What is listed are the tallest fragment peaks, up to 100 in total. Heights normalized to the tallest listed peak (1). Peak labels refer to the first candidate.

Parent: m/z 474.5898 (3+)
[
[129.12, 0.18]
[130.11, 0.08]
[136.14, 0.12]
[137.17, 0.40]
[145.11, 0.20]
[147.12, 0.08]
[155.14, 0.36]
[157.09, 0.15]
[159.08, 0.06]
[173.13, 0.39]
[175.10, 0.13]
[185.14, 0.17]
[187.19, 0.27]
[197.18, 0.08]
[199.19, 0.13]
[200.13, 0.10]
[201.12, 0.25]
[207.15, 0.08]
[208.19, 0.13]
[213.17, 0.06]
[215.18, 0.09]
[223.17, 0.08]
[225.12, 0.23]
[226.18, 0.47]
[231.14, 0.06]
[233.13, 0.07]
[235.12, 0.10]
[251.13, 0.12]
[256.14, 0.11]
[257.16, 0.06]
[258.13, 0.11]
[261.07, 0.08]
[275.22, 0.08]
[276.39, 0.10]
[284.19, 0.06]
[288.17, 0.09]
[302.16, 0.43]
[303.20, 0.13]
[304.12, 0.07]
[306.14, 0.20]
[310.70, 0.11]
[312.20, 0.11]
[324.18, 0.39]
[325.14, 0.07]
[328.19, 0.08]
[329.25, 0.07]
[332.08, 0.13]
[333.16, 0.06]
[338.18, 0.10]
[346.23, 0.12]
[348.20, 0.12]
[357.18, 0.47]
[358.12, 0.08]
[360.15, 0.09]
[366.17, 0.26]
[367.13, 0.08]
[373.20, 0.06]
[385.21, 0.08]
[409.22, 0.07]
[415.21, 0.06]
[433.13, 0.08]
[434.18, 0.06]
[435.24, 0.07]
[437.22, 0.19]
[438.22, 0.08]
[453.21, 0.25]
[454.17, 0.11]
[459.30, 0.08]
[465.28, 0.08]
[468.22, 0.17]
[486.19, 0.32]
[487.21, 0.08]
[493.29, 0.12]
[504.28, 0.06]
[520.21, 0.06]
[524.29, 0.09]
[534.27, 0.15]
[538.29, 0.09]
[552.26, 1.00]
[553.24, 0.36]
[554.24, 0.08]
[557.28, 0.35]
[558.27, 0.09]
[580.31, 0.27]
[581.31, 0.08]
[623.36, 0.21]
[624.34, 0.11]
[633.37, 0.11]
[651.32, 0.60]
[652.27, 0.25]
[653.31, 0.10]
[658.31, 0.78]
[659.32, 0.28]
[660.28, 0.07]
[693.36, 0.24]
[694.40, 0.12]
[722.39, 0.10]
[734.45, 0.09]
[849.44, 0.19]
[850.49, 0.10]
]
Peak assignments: y1 (155.14) | y2 (226.18) | y3 (357.18) | y4 (486.19) | y5 (557.28) | y6 (658.31) | y9++ (493.29) | b2 (187.19) | b3 (324.18) | b4 (437.22) | b5 (552.26) | b6 (651.32) | y1-H2O (137.17) | b3-H2O (306.14) | b5-H2O (534.27) | b6-H2O (633.37) | a2 (159.08) | a4 (409.22) | a5 or b10-H2O++ (524.29) | y3 isotope (358.12) | b4 isotope (438.22) | y4 isotope (487.21) | b5 isotope (553.24) | y5 isotope (558.27) | b6 isotope (652.27) | y6 isotope (659.32)
Interpretation: VSHIDVITAEMAK[Label:13C(6)15N(2)] - 99%
Modified residues: a heavy SILAC label on K13
Formula: C55[13C]6H104N14[15N]2O20S
Precursor mass error: +0.0 ppm
Bond coverage: 11 of 12
From protein: Structural maintenance of chromosomes protein 3 (SMC3, Q9UQE7)
Organism: Homo sapiens
Precursor neutral mass: 1420.748 Da
Residues the ladder does not order: V1-S2

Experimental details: Sample: Homo sapiens. Source instrument: Orbitrap Fusion. MS2 resolution: low (0.5 m/z tolerance).